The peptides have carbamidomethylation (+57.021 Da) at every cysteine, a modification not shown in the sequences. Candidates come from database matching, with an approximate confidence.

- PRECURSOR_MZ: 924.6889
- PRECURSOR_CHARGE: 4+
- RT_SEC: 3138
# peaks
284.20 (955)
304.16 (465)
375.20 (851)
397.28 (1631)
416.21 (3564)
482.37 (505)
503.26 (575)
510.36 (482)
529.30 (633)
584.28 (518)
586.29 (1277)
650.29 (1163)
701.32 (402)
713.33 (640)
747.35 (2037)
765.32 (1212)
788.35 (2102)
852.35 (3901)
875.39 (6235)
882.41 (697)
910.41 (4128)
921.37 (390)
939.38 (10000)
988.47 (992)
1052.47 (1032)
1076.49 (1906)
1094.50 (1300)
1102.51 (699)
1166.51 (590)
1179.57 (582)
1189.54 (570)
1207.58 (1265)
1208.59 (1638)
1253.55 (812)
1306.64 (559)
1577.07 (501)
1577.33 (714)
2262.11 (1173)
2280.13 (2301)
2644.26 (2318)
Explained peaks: 304.16 [y2]; 375.20 [y3]; 503.26 [y4]; 584.28 [b4]; 586.29 [y5-CH4SO]; 650.29 [y5]; 701.32 [y6-CH4SO]; 747.35 [b5]; 765.32 [y6]; 788.35 [y7-CH4SO]; 852.35 [y7]; 875.39 [y8-CH4SO]; 882.41 [a6]; 910.41 [b6]; 921.37 [y8-H2O]; 939.38 [y8]; 988.47 [y9-CH4SO]; 1052.47 [y9]; 1076.49 [b8-H2O]; 1094.50 [b8]; 1102.51 [y10-CH4SO]; 1166.51 [y10]; 1189.54 [y11-CH4SO]; 1207.58 [b9]; 1253.55 [y11]; 1306.64 [b10]; 2262.11 [b20-H2O]; 2280.13 [b20]; 2644.26 [b23]
Potential peptides:
1. RYTYYYPSIVTTRPLSSSGSYSNLSSDM(ox)QAER - secure, 99%
PTMs: oxidation on M28
Calculated monoisotopic mass: 3694.7210 Da
Precursor mass error: +1.5 ppm
Share of listed intensity explained: 81%
Bonds covered: 17 of 31
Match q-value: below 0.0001
Precursor neutral mass: 3694.726 Da

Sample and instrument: Sample from Schistosoma mansoni. The sample: material: esophageal fragment; time: adult, 45 days after mouse infection. Cleaved with trypsin.